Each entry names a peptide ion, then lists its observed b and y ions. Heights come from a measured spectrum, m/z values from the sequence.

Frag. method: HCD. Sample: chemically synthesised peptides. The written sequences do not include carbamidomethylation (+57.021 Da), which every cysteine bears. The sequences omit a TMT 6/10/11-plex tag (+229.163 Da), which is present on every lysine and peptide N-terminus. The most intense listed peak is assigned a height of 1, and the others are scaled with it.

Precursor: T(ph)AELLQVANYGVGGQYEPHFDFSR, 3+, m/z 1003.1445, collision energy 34
175.119; 0.130 = y1
262.151; 0.060 = y2
404.690; 0.140 = y6++
409.219; 0.380 = y3
411.184; 0.100 = b1
453.217; 0.190 = y7++
482.221; 0.060 = b2
524.246; 0.160 = y4
611.264; 0.210 = b3
671.315; 0.220 = y5
720.321; 0.100 = y12++
724.348; 0.620 = b4
769.855; 0.040 = y13++
798.365; 0.060 = y14++
808.374; 0.070 = y6
837.432; 0.530 = b5
879.897; 0.040 = y15++
905.426; 1.000 = y7
965.491; 0.660 = b6
1034.469; 0.150 = y8
1064.559; 0.180 = b7
1135.596; 0.120 = b8
1197.532; 0.210 = y9
1249.639; 0.090 = b9
1325.591; 0.050 = y10
1382.612; 0.120 = y11
1439.634; 0.450 = y12
1538.702; 0.070 = y13
1595.724; 0.240 = y14
1758.787; 0.040 = y15
1872.830; 0.040 = y16

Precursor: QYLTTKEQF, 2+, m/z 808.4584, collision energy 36
358.229; 1.000 = b1
521.292; 0.770 = b2
597.368; 0.250 = b6++
634.376; 0.700 = b3
661.890; 0.490 = b7++
725.919; 0.370 = b8++
735.424; 0.690 = b4
780.445; 0.370 = y4
836.472; 0.340 = b5
881.493; 0.480 = y5
982.541; 0.640 = y6
1095.625; 0.470 = y7
1258.688; 0.650 = y8
1322.772; 0.040 = b7

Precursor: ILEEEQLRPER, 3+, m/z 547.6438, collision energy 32
175.119; 0.682 = y1
201.111; 0.030 = y3++
279.161; 0.015 = y4++
335.703; 0.061 = y5++
343.254; 0.242 = b1
399.733; 0.530 = y6++
401.214; 0.500 = y3
456.338; 0.288 = b2
464.254; 0.833 = y7++
528.775; 0.470 = y8++
585.381; 0.591 = b3
593.297; 0.091 = y9++
620.859; 0.273 = b8++
649.839; 0.409 = y10++
669.385; 0.061 = b9++
670.399; 0.015 = y5
714.424; 0.682 = b4
733.906; 1.000 = b10++
843.466; 0.409 = b5
971.525; 0.151 = b6
1084.609; 0.015 = b7

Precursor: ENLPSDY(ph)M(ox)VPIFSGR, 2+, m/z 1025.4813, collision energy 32
175.119; 0.090 = y1
232.140; 0.090 = y2
319.172; 0.140 = y3
359.213; 0.330 = b1
466.241; 0.220 = y4
473.256; 0.600 = b2
579.325; 0.030 = y5
586.340; 1.000 = b3
676.378; 0.500 = y6
683.393; 0.040 = b4
732.815; 0.040 = y12++
770.425; 0.060 = b5
775.446; 0.070 = y7
885.452; 0.390 = b6
922.482; 0.020 = y8
1128.481; 0.040 = b7
1165.511; 0.120 = y9
1275.517; 0.040 = b8
1280.538; 0.010 = y10
1367.570; 0.030 = y11
1374.585; 0.120 = b9
1464.623; 0.230 = y12
1584.722; 0.020 = b11
1691.750; 0.030 = y14
1731.790; 0.010 = b12

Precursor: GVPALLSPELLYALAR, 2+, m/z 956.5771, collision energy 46
175.119; 0.220 = y1
246.156; 0.050 = y2
287.192; 1.000 = b1
386.260; 0.420 = b2
430.277; 0.050 = y4
483.313; 0.050 = b3
554.350; 0.230 = b4
593.341; 0.050 = y5
667.434; 0.210 = b5
706.425; 0.030 = y6
780.518; 0.100 = b6
819.509; 0.070 = y7
867.550; 0.100 = b7
1045.604; 0.060 = y9
1093.646; 0.030 = b9
1132.636; 0.040 = y10
1245.720; 0.030 = y11
1358.804; 0.010 = y12
1429.841; 0.010 = y13
1526.894; 0.050 = y14

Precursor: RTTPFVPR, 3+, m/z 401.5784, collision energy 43
136.589; 0.021 = y2++
175.119; 0.860 = y1
193.639; 0.237 = b1++
244.163; 0.065 = b2++
272.172; 1.000 = y2
294.687; 0.204 = b3++
308.184; 0.097 = y5++
343.213; 0.086 = b4++
371.240; 0.419 = y3
386.271; 0.043 = b1
416.748; 0.323 = b5++
466.282; 0.032 = b6++
487.319; 0.011 = b2
514.808; 0.011 = b7++
518.309; 0.667 = y4
588.367; 0.021 = b3
615.361; 0.441 = y5
685.419; 0.021 = b4
716.409; 0.021 = y6
817.457; 0.043 = y7
832.488; 0.065 = b5

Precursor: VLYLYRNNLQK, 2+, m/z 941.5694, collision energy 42
329.239; 1.000 = b1
376.276; 0.510 = y1
442.323; 0.930 = b2
504.334; 0.200 = y2
605.386; 0.800 = b3
617.418; 0.080 = y3
633.364; 0.050 = b8++
718.470; 0.460 = b4
731.461; 0.070 = y4
845.504; 0.100 = y5
881.533; 0.160 = b5
1037.635; 0.060 = b6
1164.669; 0.060 = y7
1265.720; 0.050 = b8
1277.753; 0.040 = y8

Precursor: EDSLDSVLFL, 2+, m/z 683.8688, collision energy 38
132.102; 0.050 = y1
279.170; 0.430 = y2
359.213; 0.040 = b1
474.240; 0.140 = b2
561.272; 0.230 = b3
674.356; 0.220 = b4
789.383; 0.600 = b5
876.415; 1.000 = b6
975.483; 0.570 = b7
1088.567; 0.210 = b8